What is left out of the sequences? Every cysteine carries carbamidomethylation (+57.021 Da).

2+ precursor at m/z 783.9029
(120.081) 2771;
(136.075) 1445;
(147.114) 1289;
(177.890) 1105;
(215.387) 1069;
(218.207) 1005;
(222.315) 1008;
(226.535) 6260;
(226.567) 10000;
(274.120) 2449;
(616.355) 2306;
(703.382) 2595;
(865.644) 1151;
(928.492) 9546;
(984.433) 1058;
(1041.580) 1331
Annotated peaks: 147.114 -> y1, 616.355 -> y5, 703.382 -> y6, 928.492 -> y8, 1041.580 -> y9, 274.120 -> b3-18, 120.081 -> Imm-F, 136.075 -> Imm-Y
Call: GSFYALPQSPQLMK - good
Modified residues: none | Chemical formula: C72H111N17O20S | Theoretical neutral mass: 1565.7912 Da | Share of listed intensity explained: 51% | Bonds covered: 5 of 13 | Protein: Aspartate--tRNA ligase (aspS, A0A1M7SV08) | Organism: Fervidobacterium gondwanense | Observed mass: 1565.791 Da | Order not shown by the fragments: G1-A5, P7-Q8, P10-M13

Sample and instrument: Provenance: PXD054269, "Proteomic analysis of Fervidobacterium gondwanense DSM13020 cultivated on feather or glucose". Sampled organism(s): Fervidobacterium gondwanense DSM 13020. Sample details: strain: DSM 13020; genome: CP126501. The digest was prepared with trypsin. The instrument in this experiment was Orbitrap Exploris 480.